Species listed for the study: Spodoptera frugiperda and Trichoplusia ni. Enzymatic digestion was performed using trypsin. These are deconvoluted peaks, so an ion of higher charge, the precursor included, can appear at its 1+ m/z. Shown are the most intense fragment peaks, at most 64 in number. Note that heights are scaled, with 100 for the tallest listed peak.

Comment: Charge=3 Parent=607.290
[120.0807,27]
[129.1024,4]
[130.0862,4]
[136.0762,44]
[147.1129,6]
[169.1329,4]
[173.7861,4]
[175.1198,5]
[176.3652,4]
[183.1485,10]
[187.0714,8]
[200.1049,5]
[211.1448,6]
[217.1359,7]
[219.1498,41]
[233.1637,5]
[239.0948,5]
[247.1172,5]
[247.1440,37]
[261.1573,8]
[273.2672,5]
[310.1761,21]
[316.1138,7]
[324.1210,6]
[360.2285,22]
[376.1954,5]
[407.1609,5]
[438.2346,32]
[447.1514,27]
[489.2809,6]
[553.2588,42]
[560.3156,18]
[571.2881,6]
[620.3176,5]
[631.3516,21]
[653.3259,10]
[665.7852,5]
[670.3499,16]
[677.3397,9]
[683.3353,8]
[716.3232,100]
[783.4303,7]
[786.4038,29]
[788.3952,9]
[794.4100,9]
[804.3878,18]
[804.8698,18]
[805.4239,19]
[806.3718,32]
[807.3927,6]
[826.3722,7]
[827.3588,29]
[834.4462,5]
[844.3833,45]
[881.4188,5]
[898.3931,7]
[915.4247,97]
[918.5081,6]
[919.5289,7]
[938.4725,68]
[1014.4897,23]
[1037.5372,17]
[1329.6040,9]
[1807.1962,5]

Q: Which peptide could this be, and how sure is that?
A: VFIMGEEVAQYDGAYK
Assignment confidence: high, 99%

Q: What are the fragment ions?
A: 716.3232 -> y_6, 915.4247 -> y_8, 844.3833 -> y_7, 136.0762 -> imm Y, 553.2588 -> y_5, 219.1498 -> a_2, 247.1440 -> b_2, 806.3718 -> b_7, 438.2346 -> y_4, 827.3588 -> y_7-NH3, 447.1514 -> int MGEE, 120.0807 -> imm F, 1014.4897 -> y_9, 360.2285 -> b_3, 310.1761 -> y_2, 1329.6040 -> y_12, 261.1573 -> int FI, 187.0714 -> int GE, 826.3722 -> y_7-H2O, 898.3931 -> y_8-NH3, 316.1138 -> int GEE, 147.1129 -> y_1, 233.1637 -> int FI-CO, 200.1049 -> int AQ, 130.0862 -> y_1-NH3, 129.1024 -> y_1-H2O

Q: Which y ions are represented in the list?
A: y1, y2, y4, y5, y6, y7, y8, y9 and y12.

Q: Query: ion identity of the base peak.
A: m/z: 716.3232 | Ion: y_6 | Description: the last 6 residues (YDGAYK), charge 1+

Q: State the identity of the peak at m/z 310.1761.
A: m/z 310.1761, ion y_2, the last 2 residues (YK), charge 1+.